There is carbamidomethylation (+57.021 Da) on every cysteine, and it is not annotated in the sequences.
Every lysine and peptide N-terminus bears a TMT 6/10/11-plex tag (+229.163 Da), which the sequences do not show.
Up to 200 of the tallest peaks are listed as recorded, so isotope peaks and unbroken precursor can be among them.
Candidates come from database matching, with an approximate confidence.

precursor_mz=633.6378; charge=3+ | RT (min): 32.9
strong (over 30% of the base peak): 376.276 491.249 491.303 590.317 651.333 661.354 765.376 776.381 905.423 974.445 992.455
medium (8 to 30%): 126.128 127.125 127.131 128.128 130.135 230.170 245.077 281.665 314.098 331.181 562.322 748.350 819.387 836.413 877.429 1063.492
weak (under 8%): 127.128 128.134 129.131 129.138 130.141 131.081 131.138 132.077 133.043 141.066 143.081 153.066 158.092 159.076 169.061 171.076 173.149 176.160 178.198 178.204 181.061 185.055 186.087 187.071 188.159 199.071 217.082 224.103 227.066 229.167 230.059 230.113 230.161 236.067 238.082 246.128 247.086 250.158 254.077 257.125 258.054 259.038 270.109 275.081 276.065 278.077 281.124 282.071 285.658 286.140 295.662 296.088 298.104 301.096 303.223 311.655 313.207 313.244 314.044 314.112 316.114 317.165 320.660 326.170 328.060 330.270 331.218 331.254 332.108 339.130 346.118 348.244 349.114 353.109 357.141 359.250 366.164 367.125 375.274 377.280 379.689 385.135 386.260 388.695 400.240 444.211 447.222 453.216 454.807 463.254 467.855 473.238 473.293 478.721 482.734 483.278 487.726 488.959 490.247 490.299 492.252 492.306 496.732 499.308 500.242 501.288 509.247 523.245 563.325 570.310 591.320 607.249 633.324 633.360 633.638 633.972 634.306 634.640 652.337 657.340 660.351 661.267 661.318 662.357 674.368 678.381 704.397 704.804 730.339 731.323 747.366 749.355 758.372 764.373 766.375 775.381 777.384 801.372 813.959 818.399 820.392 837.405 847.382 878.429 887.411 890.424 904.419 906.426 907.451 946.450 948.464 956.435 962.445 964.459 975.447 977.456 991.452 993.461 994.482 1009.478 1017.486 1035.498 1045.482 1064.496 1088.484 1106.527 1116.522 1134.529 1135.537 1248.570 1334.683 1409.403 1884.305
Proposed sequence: TCVADESAANCDK (0.99)
PTMs: only the fixed ones; Elemental formula: C70[13C]8H129N19[15N]2O29S2; Calculated monoisotopic mass: 1897.8916 Da; Mass error: +0.0 ppm; Cleavages seen: 12 of 12; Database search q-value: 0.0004; Residues whose order the peaks leave open: none
Matched peaks: 126.128 reporter ion | 127.125 reporter ion | 127.128 reporter ion | 127.131 reporter ion | 128.128 reporter ion | 128.134 reporter ion | 129.131 reporter ion | 129.138 reporter ion | 130.135 reporter ion | 130.141 reporter ion | 131.081 int(SA-CO) | 131.138 reporter ion | 133.043 imm(C(cam)) | 141.066 int(SA-H2O) | 143.081 int(AA) | 158.092 int(AN-CO) | 159.076 int(SA) | 186.087 int(AN) | 187.071 int(AD) | 199.071 int(ES-H2O) | 217.082 int(ES) | 227.066 int(DE-H2O) | 230.113 int(SAA) | 230.170 intact tag | 245.077 int(DE) | 247.086 int(NC-CO) | 257.125 int(AAN) | 275.081 int(NC) | 276.065 int(CD) | 286.140 int(VAD) | 298.104 int(ADE-H2O) | 303.223 a1 | 314.098 int(DES-H2O) | 316.114 int(ADE) | 317.165 y3-H2O++ | 326.170 y3++ | 331.218 b1 | 332.108 int(DES) | 346.118 int(ANC) | 359.250 y1-NH3 | 376.276 y1 | 377.280 y1 M+1 | 463.254 a2 | 473.238 b2-H2O | 473.293 y2-H2O | 491.249 b2 | 491.303 y2 | 492.252 b2 M+1 | 492.306 y2 M+1 | 562.322 a3 | 563.325 a3 M+1 | 590.317 b3 | 591.320 b3 M+1 | 633.324 y3-H2O | 633.360 a4 | 633.638 precursor+++ | 633.972 precursor+++ M+1 | 634.306 precursor+++ M+2 | 634.640 precursor+++ M+3 | 651.333 y3 | 652.337 y3 M+1 | 661.354 b4 | 662.357 b4 M+1 | 747.366 y4-H2O | 748.350 y4-NH3 | 749.355 y4-NH3 M+1 | 758.372 b5-H2O | 765.376 y4 | 766.375 y4 M+1 | 776.381 b5 | 777.384 b5 M+1 | 818.399 y5-H2O | 819.387 y5-NH3 | 820.392 y5-NH3 M+1 | 836.413 y5 | 877.429 a6 | 878.429 a6 M+1 | 887.411 b6-H2O | 890.424 y6-NH3 | 905.423 b6 | 906.426 b6 M+1 | 907.451 y6 | 964.459 a7 | 974.445 b7-H2O | 975.447 b7-H2O M+1 | 977.456 y7-NH3 | 992.455 b7 | 993.461 b7 M+1 | 994.482 y7 | 1035.498 a8 | 1045.482 b8-H2O | 1063.492 b8 | 1064.496 b8 M+1 | 1116.522 b9-H2O | 1134.529 b9 | 1135.537 b9 M+1 | 1248.570 b10

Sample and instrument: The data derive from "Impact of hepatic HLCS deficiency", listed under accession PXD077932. Taxon: Mus musculus. Sample details: run type: fraction series; material: liver; genotype: Hlcs floxed; time: 24 h fasted; tmt mix: eGFP-injected control and iCre-injected Hlcs liver knockout; fraction: 23. Proteins were cut into peptides with trypsin. The spectra come from Orbitrap Fusion Lumos, and fragmentation was by HCD.